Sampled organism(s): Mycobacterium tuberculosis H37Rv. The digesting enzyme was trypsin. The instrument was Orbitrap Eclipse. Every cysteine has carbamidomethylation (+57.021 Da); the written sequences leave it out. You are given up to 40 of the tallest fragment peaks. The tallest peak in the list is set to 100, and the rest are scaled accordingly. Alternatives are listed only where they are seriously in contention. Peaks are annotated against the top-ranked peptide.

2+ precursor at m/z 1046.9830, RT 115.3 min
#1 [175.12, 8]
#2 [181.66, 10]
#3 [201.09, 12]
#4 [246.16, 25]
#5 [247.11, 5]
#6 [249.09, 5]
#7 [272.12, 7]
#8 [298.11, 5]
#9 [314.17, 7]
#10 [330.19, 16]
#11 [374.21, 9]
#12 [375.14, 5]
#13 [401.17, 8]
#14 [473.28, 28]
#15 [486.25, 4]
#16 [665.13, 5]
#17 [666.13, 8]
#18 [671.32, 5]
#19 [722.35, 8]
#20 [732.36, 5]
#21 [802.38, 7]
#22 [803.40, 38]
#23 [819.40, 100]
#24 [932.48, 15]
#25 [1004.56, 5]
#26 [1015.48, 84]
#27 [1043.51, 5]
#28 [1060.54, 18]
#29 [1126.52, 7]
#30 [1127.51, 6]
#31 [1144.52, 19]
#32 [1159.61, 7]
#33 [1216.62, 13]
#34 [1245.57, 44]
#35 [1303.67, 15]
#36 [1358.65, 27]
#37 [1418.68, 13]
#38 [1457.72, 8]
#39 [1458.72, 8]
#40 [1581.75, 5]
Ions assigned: y1+ 175.12, y2+ 246.16, y4+ 374.21, y5+ 473.28, y8+ 732.36, y9+ 803.40, y11+ 1015.48, y12+ 1144.52, y13+ 1245.57, y14+ 1358.65, y15+ 1457.72, y14-NH3++ 671.32, int M(ox)V 247.11, int TM(ox) 249.09, int DVG 272.12, y15+ isotope 1458.72
Putative IDs:
1. GWGSTM(ox)VLTEPDAGSDVGAAR: 0.99
PTMs: oxidation on M6; Chemical formula: C87H137N25O33S; Monoisotopic mass: 2091.9531 Da; Precursor error: -0.8 ppm; Bonds covered: 11 of 20; Species: Mycobacterium tuberculosis